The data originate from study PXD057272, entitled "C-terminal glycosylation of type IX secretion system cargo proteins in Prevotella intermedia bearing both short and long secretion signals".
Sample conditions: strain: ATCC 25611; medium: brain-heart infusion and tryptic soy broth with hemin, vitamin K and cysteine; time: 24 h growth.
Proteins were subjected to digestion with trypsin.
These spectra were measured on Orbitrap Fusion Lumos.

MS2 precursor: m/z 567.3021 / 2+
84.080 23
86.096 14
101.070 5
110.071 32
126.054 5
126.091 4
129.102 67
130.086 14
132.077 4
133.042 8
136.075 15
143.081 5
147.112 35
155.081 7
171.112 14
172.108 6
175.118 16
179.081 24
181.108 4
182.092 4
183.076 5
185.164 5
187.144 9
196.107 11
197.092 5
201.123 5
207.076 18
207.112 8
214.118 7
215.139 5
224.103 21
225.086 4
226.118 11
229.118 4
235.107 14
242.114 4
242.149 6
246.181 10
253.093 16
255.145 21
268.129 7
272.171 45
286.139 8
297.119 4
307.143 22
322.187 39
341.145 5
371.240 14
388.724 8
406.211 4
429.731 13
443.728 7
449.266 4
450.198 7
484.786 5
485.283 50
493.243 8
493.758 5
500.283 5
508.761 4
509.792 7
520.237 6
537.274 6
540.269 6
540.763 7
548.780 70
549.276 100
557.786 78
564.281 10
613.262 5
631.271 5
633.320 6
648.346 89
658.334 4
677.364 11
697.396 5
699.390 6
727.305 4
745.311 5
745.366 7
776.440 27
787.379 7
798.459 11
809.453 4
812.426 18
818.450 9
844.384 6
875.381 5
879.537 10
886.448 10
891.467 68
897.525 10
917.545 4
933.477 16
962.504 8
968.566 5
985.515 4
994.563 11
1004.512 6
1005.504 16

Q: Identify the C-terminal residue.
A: K (lysine).

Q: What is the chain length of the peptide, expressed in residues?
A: 10 residues long.

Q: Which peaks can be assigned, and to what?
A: 84.080 = K-NH3 immonium; 86.096 = L/I immonium; 129.102 = y1-H2O; 130.086 = y1-NH3; 133.042 = C(cam) immonium; 147.112 = y1; 226.118 = b2-NH3; 307.143 = y2; 341.145 = b3-NH3; 388.724 = y7^2+; 406.211 = y3; 493.243 = y4; 564.281 = y5; 677.364 = y6; 776.440 = y7; 809.453 = b8-H2O; 891.467 = y8; 1005.504 = y9

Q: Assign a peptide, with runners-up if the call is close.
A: KNDVIASVC[Carbamidomethyl]K
Certainty: firm, 99%
Competing matches: none

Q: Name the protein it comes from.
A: DNA gyrase subunit A (gyrA, A0A2D3LLD3), residues 807 to 816 (shared; other genes: 1).

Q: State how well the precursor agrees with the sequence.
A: That is an error of -1.2 ppm, since the calculated m/z is 567.3028.

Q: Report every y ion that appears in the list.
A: y1, y2, y3, y4, y5, y6, y7, y8 and y9.

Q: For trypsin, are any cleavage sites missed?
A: Missed after K1; count 1.